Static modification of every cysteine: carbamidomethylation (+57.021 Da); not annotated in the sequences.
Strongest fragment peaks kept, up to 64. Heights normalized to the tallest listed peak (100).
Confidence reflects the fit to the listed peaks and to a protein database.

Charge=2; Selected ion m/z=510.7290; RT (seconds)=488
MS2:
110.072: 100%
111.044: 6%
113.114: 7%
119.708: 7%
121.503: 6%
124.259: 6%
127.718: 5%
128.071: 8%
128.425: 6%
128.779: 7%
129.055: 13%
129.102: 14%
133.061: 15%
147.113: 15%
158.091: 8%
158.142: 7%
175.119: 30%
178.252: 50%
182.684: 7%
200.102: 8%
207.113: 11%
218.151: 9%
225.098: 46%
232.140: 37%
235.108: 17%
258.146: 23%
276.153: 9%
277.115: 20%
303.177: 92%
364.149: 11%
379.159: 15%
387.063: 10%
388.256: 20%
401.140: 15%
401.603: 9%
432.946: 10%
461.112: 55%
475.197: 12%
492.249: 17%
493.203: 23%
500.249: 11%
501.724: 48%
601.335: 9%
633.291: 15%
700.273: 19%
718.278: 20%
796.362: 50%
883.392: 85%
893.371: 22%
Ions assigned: 175.12 = y1, 303.18 = y2, 633.29 = y5, 796.36 = y6, 883.39 = y7, 225.10 = b2, 718.28 = b6, 158.09 = y1-17, 700.27 = b6-18, 501.72 = precursor-18^2, 379.16 = int YTN, 110.07 = imm(H)
Candidate peptides:
1) HSYTNDQR | 0.98
Mods: none
Chemical formula: C41H61N15O16
Monoisotopic mass: 1019.4421 Da
Backbone bonds with an ion: 5 of 7
Cleavage: one end was not made by the enzyme
Residues whose order the peaks leave open: T4-D6

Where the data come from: The origin of the sample is Moorella thermoacetica ATCC 39073. Experimental condition: strain: ATCC 39073. Protein cleavage by trypsin. MS2 spectra: HCD, acquired on Orbitrap Fusion Lumos.